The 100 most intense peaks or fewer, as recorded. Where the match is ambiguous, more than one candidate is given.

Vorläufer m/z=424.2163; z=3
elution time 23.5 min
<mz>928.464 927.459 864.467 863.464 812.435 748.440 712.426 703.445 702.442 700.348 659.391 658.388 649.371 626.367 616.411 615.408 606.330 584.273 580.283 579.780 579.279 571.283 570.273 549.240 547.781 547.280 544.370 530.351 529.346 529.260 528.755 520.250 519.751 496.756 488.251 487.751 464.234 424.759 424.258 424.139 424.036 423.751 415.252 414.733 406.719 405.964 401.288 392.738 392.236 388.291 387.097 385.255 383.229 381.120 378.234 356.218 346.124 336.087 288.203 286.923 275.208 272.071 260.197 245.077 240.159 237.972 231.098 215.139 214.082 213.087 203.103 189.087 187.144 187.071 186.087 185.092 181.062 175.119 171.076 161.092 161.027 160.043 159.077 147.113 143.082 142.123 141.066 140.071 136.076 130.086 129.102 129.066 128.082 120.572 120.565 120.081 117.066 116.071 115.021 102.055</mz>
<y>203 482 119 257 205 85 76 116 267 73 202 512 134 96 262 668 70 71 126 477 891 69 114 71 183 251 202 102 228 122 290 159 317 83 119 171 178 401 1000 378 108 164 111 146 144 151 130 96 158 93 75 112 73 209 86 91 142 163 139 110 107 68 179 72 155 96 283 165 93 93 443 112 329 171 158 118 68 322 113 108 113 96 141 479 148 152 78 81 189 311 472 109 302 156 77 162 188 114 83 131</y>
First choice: ITEDFNM(diox)LKK, 90%
Calculated mass: 1269.6275 Da
Precursor error: -0.3 ppm
Share of listed intensity explained: 32%
Bonds covered: 7 of 9
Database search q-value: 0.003
Species: Caenorhabditis elegans
Ions assigned: [(147.11, "y(1)"), (275.21, "y(2)"), (388.29, "y(3)"), (812.44, "y(6)"), (406.72, "y(6)^2"), (927.46, "y(7)"), (464.23, "y(7)^2"), (528.76, "y(8)^2"), (579.28, "y(9)^2"), (215.14, "b(2)"), (129.10, "y(1)-H2O"), (130.09, "y(1)-NH3"), (519.75, "y(8)-H2O^2"), (570.27, "y(9)-H2O^2"), (187.14, "a(2)"), (346.12, "int. TED"), (102.06, "imm(E)"), (120.08, "imm(F)"), (520.25, "y(8)-H2O^2 isotope"), (529.26, "y(8)^2 isotope"), (579.78, "y(9)^2 isotope"), (580.28, "y(9)^2 2nd isotope"), (928.46, "y(7) isotope")]

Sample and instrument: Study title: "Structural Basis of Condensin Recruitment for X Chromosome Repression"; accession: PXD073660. Sample from Caenorhabditis elegans. Recombinant proteins cross-linked with 0.5 mM BS3, cross-linked bands excised from SDS-PAGE, in-gel trypsin digest; Vanquish Neo with 50 cm µPAC Neo column, 60 min gradient; Orbitrap Ascend DDA, stepped HCD. The sample: treatment: BS3 cross-linking; dose: 0.5 mM BS3; extract: in-gel trypsin digest of cross-linked bands. The sample was digested using trypsin. Instrument of acquisition: Orbitrap Ascend.